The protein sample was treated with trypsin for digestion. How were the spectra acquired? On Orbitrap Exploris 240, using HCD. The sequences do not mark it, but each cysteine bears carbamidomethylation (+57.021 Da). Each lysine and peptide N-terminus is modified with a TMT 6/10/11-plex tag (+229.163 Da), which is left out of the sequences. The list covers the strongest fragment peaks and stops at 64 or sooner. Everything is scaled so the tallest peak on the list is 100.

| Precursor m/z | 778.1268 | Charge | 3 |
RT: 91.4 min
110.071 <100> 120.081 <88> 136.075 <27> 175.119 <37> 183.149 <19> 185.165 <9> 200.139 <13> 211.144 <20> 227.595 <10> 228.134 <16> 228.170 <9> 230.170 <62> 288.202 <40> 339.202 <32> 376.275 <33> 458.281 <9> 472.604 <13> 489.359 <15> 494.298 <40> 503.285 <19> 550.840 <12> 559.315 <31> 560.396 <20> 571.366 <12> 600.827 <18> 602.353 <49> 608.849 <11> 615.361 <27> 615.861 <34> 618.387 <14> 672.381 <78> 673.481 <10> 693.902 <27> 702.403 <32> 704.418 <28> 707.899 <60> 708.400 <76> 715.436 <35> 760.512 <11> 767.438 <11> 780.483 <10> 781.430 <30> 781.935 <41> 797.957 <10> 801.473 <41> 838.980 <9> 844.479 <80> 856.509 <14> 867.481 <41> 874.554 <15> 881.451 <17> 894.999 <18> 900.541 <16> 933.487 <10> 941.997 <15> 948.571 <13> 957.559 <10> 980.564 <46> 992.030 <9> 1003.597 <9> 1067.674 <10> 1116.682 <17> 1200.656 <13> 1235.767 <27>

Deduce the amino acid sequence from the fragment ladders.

A precursor at m/z 778.1268 with charge 3+ means a neutral mass of 2331.359 Da.

The y ions, taken from the C-terminus, build up from water plus a proton (19.018):
y1 376.275: +357.257 = K(+229.16)
y2 489.359: +113.084 = L/I
y3 560.396: +71.037 = A
y4 673.481: +113.085 = L/I
y5 760.512: +87.031 = S
y6 874.554: +114.042 = N
y7 1003.597: +129.043 = E
y8 1116.682: +113.085 = L/I
From the last y ion to the whole peptide (MH+): 1215.68 = an open gap

b series read N-terminus first; origin at a proton (1.007):
b ion 704.418: +703.411 = an open gap
b ion 867.481: +163.063 = Y
b ion 980.564: +113.083 = L/I

Across the two ladders, b 980.564 to the complement of y 1116.682: 236.13 = a mass that would fit H + V

What the steps support is [703.411 Da]YL[236.13 Da]LENSLALK; they leave the rest open. L is written for L/I.

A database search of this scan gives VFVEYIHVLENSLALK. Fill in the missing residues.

[+229.1629]-VFVE accounts for the 703.411 gap (calc. 703.411).
HV accounts for the 236.13 gap (calc. 236.127).
The peptide's calculated mass is 2331.361 Da.

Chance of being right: 99%
Peak assignments: {"110.071": "imm H", "120.081": "imm F", "136.075": "imm Y", "230.170": "intact tag", "376.275": "y1", "489.359": "y2", "559.315": "b7^2+", "560.396": "y3", "608.849": "b8^2+", "673.481": "y4", "704.418": "b4", "760.512": "y5", "867.481": "b5", "874.554": "y6", "980.564": "b6", "1003.597": "y7", "1116.682": "y8"}